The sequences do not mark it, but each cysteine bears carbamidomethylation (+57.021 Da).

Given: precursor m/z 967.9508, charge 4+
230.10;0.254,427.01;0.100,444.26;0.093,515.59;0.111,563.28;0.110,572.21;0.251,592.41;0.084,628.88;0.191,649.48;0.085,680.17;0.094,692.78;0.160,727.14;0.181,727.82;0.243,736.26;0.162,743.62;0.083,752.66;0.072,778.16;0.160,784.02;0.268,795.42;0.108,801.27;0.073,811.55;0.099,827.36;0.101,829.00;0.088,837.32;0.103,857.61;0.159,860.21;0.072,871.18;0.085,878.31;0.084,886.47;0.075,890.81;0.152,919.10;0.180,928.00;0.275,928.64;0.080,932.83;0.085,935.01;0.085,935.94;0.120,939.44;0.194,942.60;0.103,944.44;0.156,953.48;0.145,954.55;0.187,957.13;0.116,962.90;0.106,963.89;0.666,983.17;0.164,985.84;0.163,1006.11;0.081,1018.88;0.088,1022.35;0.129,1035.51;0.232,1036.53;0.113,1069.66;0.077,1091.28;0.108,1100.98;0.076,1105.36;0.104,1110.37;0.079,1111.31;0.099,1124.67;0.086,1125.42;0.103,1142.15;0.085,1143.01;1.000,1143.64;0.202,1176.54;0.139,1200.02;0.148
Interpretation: DNLTPHQHSLLQSLSQSQSQSHSHAHSTDSSQSGSK (90%)
PTMs: none
Molecular formula: C156H246N54O62
Theoretical neutral mass: 3867.7757 Da
Precursor error: -0.4 ppm
Matched intensity: 37%
Backbone bonds with an ion: 12 of 35
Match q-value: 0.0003
Protein's organism: Drosophila melanogaster
Observed mass: 3867.774 Da
Residues the ladder does not order: D1-N2, H6-L10, Q12-S13, S15-Q16, S17-Q18, S19-T28, S30-K36
Interpreted peaks:
y7 680.17
y8 795.42
y18^2+ 928.00
y20^2+ 1035.51
y22^2+ 1143.01
y23^2+ 1200.02
y31^3+ 1110.37
y33^3+ 1176.54
b2 230.10
b4 444.26
b10 1143.64
b11^2+ 628.88
y9-18 878.31
parent-18^4+ 963.89

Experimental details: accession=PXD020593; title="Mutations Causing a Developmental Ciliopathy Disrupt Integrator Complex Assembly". Species in the dataset: Drosophila melanogaster and Homo sapiens. The protease here was trypsin. Analysis was carried out on Orbitrap Fusion. Fragment m/z values are accurate only to about 0.5.